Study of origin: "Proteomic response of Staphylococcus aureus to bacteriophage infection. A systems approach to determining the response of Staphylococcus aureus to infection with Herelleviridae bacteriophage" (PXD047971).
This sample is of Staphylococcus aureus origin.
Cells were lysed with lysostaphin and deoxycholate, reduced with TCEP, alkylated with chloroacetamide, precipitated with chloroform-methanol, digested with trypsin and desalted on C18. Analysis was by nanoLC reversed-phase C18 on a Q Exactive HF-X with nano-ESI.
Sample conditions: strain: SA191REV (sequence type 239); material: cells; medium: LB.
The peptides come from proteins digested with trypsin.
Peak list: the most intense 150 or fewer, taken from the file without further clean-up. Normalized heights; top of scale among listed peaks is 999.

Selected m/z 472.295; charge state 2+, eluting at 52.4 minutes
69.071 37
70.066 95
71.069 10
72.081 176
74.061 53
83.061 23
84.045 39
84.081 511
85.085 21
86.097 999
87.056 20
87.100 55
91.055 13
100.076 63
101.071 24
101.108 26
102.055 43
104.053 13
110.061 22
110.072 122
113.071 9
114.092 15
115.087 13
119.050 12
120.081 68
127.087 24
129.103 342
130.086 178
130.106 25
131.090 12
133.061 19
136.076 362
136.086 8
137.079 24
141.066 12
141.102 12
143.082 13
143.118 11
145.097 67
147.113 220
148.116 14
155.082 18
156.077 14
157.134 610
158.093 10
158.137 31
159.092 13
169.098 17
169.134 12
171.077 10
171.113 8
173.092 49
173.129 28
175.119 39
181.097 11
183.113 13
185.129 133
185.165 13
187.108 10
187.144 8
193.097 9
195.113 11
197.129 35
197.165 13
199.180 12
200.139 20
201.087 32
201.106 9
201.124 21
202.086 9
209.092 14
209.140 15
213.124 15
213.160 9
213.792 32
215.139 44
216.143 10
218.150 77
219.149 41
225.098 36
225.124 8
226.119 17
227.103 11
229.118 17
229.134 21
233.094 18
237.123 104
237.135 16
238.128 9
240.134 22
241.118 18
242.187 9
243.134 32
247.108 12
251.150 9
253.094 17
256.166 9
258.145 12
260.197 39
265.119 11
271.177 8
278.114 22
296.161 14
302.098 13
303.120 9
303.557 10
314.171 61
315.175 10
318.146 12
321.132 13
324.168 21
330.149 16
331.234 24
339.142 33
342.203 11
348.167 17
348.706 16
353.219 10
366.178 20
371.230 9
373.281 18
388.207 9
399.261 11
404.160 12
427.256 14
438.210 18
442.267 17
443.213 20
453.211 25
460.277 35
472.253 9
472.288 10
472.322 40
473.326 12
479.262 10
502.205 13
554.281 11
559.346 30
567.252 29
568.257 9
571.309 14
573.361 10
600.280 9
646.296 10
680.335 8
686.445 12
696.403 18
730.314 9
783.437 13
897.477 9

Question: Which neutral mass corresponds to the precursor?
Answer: Mass (neutral) 942.575 Da, computed as (m/z − 1.00728) × 2.

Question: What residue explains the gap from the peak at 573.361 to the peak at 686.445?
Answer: That is a gap of 113.084, so it matches leucine or isoleucine (L/I) (residue mass 113.084).

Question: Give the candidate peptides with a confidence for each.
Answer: KEIAEILK
Match probability: 99%

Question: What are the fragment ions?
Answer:
84.045 immonium E-H2O
84.081 immonium K-NH3
85.085 immonium K-NH3 M+1
86.097 immonium L/I
87.100 immonium L/I M+1
101.108 a1
102.055 immonium E
129.103 y1-H2O
130.086 y1-NH3
130.106 y1-H2O M+1
131.090 y1-NH3 M+1
147.113 y1
148.116 y1 M+1
213.124 b4-NH3^2
240.134 b2-H2O
241.118 b2-NH3
242.187 y2-H2O
258.145 b2
260.197 y2
296.161 int EIA-H2O
314.171 int EIA
315.175 int EIA M+1
353.219 b3-H2O
371.230 b3
373.281 y3
427.256 int IAEI
442.267 b4
443.213 int EIAE
554.281 b5-NH3
571.309 b5
573.361 y5
686.445 y6